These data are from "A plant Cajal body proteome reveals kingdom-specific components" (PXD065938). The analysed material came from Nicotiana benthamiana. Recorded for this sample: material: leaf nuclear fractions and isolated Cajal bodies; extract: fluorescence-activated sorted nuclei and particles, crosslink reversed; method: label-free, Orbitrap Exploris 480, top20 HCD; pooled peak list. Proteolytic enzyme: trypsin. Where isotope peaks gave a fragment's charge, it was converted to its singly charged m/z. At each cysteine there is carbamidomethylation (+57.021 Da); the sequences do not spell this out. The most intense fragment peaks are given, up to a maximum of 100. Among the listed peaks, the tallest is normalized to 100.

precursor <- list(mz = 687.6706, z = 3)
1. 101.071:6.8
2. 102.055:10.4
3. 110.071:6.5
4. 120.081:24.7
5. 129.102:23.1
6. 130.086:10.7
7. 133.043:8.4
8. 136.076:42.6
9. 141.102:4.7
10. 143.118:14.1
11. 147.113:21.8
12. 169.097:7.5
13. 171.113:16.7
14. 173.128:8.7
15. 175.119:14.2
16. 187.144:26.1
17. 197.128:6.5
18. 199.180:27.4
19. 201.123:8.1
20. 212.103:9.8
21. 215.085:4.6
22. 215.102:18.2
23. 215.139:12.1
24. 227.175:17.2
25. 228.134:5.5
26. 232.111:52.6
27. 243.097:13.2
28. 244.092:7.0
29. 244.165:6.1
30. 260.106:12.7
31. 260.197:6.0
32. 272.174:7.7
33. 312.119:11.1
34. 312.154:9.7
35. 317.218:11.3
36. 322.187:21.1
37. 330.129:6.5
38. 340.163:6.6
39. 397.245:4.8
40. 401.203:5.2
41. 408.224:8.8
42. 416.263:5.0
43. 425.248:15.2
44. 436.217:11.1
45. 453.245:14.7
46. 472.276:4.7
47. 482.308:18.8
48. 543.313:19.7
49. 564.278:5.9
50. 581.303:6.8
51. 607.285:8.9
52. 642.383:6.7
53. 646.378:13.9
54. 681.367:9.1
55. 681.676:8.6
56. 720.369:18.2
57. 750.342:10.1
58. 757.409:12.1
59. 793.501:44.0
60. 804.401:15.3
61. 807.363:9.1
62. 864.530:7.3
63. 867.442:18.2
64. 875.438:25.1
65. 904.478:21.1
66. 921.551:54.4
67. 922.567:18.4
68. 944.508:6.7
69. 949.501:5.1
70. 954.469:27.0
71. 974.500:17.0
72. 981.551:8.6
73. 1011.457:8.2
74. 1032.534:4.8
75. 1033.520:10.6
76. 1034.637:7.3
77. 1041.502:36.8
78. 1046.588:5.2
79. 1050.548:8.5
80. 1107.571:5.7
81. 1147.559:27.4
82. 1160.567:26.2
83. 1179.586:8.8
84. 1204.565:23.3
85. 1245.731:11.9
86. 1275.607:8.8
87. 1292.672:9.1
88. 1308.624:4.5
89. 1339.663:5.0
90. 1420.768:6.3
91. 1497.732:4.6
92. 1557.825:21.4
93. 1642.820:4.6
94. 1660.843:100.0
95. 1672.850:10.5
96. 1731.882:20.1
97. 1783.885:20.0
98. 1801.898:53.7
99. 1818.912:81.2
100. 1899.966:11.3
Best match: CVEDHKLEQEFSLEGLK - 0.99
Mods: only the fixed ones | Theoretical neutral mass: 2059.9885 Da | Mass error: +0.7 ppm | Bond coverage: 11 of 16
Identified fragments: 147.113: y1, 260.197: y2, 317.218: y3, 646.378: y6, 1050.548: y9, 1179.586: y10, 1292.672: y11, 1420.768: y12, 1557.825: y13, 1672.850: y14, 1801.898: y15, 260.106: b2, 1011.457: b8, 129.102: y1-H2O, 130.086: y1-NH3, 904.478: y8-H2O, 1032.534: y9-H2O, 1033.520: y9-NH3, 1783.885: y15-H2O, 312.119: b5-H2O(2+), 133.043: a1, 232.111: a2, 101.071: Imm-Q, 102.055: Imm-E, 110.071: Imm-H, 120.081: Imm-F